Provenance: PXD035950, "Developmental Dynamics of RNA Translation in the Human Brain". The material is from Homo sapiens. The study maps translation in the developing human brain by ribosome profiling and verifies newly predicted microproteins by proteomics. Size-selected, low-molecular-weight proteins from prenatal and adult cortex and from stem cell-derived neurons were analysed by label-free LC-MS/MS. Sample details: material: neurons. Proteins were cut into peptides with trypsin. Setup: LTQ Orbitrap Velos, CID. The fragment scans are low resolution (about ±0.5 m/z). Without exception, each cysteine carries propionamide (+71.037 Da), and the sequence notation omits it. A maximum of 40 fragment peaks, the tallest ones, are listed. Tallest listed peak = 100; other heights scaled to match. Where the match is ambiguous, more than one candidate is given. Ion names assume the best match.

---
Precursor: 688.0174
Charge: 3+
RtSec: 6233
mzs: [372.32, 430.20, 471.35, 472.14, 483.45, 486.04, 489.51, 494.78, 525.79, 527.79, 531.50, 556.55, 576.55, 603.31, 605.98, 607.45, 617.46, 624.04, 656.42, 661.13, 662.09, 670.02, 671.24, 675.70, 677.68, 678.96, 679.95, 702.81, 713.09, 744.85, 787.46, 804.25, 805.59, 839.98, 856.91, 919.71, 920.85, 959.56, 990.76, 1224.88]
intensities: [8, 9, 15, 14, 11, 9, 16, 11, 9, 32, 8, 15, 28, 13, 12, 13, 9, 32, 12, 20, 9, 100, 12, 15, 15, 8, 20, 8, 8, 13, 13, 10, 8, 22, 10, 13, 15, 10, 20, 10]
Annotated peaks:
489.51: y5
576.55: y6 +S
675.70: y7 +V
919.71: y9 +DE
990.76: y10 +A
603.31: y12++ +TL
959.56: b9
656.42: b6-H2O
527.79: b10-H2O++
787.46: b7 or b15++
Possible sequences:
  M[+15.9949]VDSPQLATLADEVSASLAK	90%
Mods: oxidation on M1; Molecular formula: C87H148N22O33S; Calculated mass: 2061.0300 Da; Precursor error: +0.2 ppm; Bonds covered: 7 of 19; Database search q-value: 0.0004; From protein: Microtubule-associated protein tau (MAPT, P10636); Cleavage: one end was not made by the enzyme; Order not shown by the fragments: M1-A8, D12-E13, A16-K20